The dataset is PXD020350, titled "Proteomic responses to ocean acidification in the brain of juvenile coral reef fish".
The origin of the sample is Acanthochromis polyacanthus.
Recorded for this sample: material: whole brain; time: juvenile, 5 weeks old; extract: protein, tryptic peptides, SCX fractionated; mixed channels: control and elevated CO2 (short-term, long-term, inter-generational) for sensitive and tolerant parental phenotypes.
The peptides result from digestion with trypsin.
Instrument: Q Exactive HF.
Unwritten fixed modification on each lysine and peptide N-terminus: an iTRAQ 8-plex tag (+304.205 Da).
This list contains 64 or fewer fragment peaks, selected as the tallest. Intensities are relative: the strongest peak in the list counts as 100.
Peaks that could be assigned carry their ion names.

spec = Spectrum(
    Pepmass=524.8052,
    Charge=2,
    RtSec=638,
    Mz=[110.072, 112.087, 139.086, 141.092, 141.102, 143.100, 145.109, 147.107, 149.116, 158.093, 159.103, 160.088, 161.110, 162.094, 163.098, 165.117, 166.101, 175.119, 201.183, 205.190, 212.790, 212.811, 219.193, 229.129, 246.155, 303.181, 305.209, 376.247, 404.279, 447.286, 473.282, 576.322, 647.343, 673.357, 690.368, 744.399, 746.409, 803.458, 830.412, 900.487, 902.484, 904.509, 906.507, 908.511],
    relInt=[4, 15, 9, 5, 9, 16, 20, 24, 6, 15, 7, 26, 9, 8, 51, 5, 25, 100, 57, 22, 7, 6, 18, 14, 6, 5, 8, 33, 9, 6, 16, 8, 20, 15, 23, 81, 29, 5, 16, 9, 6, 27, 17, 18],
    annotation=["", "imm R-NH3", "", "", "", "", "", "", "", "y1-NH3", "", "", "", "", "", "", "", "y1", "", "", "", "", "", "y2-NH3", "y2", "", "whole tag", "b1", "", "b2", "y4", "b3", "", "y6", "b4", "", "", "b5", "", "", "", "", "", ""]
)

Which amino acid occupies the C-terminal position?
R = arginine.

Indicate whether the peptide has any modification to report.
No, there is none to report.

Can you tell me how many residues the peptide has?
Residues: 7.

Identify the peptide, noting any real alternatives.
AAENLAR [99%]

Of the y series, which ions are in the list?
y1, y2, y4 and y6.

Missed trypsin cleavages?
Missed sites: 0.